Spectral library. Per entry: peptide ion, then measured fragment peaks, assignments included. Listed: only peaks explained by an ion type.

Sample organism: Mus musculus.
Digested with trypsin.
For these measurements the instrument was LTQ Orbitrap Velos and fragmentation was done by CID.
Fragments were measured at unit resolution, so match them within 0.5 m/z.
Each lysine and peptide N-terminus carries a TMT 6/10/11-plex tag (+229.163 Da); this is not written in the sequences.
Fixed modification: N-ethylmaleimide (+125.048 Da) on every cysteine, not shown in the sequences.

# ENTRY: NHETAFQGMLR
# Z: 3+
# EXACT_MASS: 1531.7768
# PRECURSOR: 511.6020
m/e | Height | label
:-: | :-: | :-:
175.13 | 0.02 | y(1)
288.30 | 0.03 | y(2)
305.60 | 0.24 | b(3)(2+)
344.28 | 0.05 | b(1)
347.25 | 0.28 | b(4)-18(2+)
356.26 | 0.35 | b(4)(2+)
376.29 | 0.08 | y(6)(2+)
382.77 | 0.37 | b(5)-18(2+)
391.76 | 0.44 | b(5)(2+)
419.26 | 0.03 | y(3)
465.33 | 0.18 | b(6)(2+)
476.25 | 0.40 | y(4)
477.23 | 0.06 | y(4) iso1
481.23 | 0.24 | b(2)
482.23 | 0.03 | b(2) iso1
505.71 | 1.00 | precursor-18(3+)
529.33 | 0.23 | b(7)(2+)
557.72 | 0.07 | b(8)(2+)
604.33 | 0.33 | y(5)
605.30 | 0.05 | y(5) iso1
610.29 | 0.05 | b(3)
623.35 | 0.05 | b(9)(2+)
711.39 | 0.03 | b(4)
751.36 | 0.33 | y(6)
752.34 | 0.06 | y(6) iso1
782.38 | 0.08 | b(5)
822.41 | 0.19 | y(7)
823.40 | 0.04 | y(7) iso1
923.47 | 0.18 | y(8)
924.46 | 0.03 | y(8) iso1
929.44 | 0.03 | b(6)
Confidence: 99%

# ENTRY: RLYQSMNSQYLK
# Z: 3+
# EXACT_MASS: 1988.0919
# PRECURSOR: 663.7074
m/e | Height | label
:-: | :-: | :-:
376.23 | 0.39 | y(1)
386.38 | 0.03 | b(1)
439.33 | 0.04 | b(5)(2+)
489.34 | 0.54 | y(2)
490.53 | 0.11 | y(2) iso1
504.76 | 0.14 | b(6)(2+)
547.85 | 0.04 | y(7)-18(2+)
561.80 | 0.45 | b(7)(2+)
591.36 | 0.06 | y(8)-18(2+)
596.55 | 0.11 | b(8)-18(2+)
605.25 | 0.27 | b(8)(2+)
652.32 | 1.00 | y(3)
653.51 | 0.09 | y(3) iso1
655.40 | 0.14 | y(9)-18(2+)
657.91 | 0.81 | precursor-18(3+)
669.36 | 0.19 | b(9)(2+)
736.94 | 0.18 | y(10)-18(2+)
750.91 | 0.61 | b(10)(2+)
763.42 | 0.09 | y(4)-17
773.41 | 0.05 | b(4)-17
780.45 | 0.15 | y(4)
790.51 | 0.04 | b(4)
807.46 | 0.29 | b(11)(2+)
860.47 | 0.06 | b(5)-17
867.50 | 0.15 | y(5)
981.59 | 0.11 | y(6)
1008.47 | 0.10 | b(6)
1122.64 | 0.07 | b(7)
1209.54 | 0.07 | b(8)
Confidence: 99%